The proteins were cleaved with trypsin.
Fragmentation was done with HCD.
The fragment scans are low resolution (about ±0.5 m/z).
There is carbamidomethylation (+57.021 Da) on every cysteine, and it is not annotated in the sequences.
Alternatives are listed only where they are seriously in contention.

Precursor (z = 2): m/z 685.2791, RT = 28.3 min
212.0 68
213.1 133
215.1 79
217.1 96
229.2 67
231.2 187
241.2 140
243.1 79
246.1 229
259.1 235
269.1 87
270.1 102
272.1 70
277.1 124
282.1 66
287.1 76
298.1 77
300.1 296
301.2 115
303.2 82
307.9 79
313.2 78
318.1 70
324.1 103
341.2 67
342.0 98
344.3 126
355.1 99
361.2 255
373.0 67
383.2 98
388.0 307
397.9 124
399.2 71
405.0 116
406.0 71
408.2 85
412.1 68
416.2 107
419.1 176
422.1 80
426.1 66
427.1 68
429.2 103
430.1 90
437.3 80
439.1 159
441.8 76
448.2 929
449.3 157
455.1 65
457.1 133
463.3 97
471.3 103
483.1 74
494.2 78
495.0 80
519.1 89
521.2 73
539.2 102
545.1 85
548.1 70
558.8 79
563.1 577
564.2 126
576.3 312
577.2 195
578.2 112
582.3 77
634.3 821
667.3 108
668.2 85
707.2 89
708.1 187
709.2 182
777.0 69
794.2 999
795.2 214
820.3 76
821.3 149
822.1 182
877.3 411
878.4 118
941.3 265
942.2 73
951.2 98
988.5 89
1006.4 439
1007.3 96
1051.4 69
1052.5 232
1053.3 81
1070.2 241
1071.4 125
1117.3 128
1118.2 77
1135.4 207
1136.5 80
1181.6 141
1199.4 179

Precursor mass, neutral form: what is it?
The neutral mass is 1368.544 Da, from (m/z − 1.00728) × 2.

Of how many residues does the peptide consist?
The peptide has 11 residues.

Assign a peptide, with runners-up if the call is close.
1) GLEEM[Oxidation]CADSWR	99%

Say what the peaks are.
272.1 is a3 | 282.1 is b3-H2O | 300.1 is b3 | 361.2 is y2 | 397.9 is y6++ | 429.2 is b4 | 448.2 is y3 | 449.3 is y3 iso1 | 471.3 is y7++ | 548.1 is a5 | 563.1 is y4 | 564.2 is y4 iso1 | 576.3 is b5 | 634.3 is y5 | 794.2 is y6 | 795.2 is y6 iso1 | 941.3 is y7 | 942.2 is y7 iso1 | 1070.2 is y8 | 1071.4 is y8 iso1 | 1199.4 is y9

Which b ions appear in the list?
b3, b4 and b5.